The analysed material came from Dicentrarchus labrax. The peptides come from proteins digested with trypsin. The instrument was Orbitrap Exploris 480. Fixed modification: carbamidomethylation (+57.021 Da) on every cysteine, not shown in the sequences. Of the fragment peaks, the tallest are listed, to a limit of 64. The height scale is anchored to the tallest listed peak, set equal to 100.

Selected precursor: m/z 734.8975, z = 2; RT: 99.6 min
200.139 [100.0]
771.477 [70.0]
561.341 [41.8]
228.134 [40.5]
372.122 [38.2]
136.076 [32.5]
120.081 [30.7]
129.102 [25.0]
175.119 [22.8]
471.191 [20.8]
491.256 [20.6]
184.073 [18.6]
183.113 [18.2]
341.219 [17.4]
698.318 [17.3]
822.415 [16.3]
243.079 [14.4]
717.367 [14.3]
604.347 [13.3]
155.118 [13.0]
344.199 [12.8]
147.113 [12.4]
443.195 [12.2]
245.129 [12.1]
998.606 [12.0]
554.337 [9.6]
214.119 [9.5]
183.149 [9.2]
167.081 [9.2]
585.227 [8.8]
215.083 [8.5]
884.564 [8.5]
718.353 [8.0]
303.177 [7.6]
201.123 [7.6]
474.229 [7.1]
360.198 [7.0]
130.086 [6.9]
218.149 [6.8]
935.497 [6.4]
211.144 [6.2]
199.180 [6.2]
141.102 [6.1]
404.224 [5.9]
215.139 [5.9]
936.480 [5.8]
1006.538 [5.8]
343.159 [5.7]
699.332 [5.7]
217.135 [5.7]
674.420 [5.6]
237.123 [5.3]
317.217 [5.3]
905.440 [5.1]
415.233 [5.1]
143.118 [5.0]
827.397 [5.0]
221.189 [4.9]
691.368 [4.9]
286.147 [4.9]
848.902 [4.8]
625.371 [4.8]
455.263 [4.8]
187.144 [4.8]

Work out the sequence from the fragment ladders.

Charge 2+ and m/z 734.8975 put the neutral mass of the precursor at 1467.780 Da.

y series read C-terminus first; origin at water plus a proton (19.018):
y1 147.113: +128.095 = K
y2 218.149: +71.036 = A
y3 317.217: +99.068 = V
y5 561.341: +244.124 = perhaps F + P, or L/I + M (order unknown)
y6 674.420: +113.079 = L/I
y7 771.477: +97.057 = P
y8 884.564: +113.087 = L/I
y9 998.606: +114.042 = N
From: last y ion; to: whole peptide (MH+); difference: 470.18 = a gap of unknown composition

b ladder (N-terminus first), start = proton (1.007):
b? 243.079: +242.072 = a gap of unknown composition
b? 372.122: +129.043 = E
b? 471.191: +99.069 = V
b? 585.227: +114.036 = N
b? 698.318: +113.091 = L/I

The steps fix [gap 242.072]EVNLPL[gap 244.124]VAK, where a mass stands for residues that they leave open. Mass does not tell L from I, so L stands for either.

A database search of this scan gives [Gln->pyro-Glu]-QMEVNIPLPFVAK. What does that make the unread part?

242.072 = [Gln->pyro-Glu]-QM (calculated 242.073)
244.124 = PF (calculated 244.121)
Peptide mass: 1467.780 Da (calculated).

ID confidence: 99%
Peak labels: 120.081 = imm(F); 129.102 = y1-H2O+; 130.086 = y1-NH3+; 147.113 = y1+; 200.139 = y2-H2O+; 201.123 = y2-NH3+; 215.083 = a2+; 218.149 = y2+; 243.079 = b2+; 317.217 = y3+; 343.159 = EVN internal; 344.199 = PFV internal; 372.122 = b3+; 415.233 = PFVA internal; 443.195 = a4+; 455.263 = PLPF internal; 471.191 = b4+; 554.337 = PLPFV internal; 561.341 = y5+; 585.227 = b5+; 625.371 = PLPFVA internal; 674.420 = y6+; 698.318 = b6+; 771.477 = y7+; 884.564 = y8+; 998.606 = y9+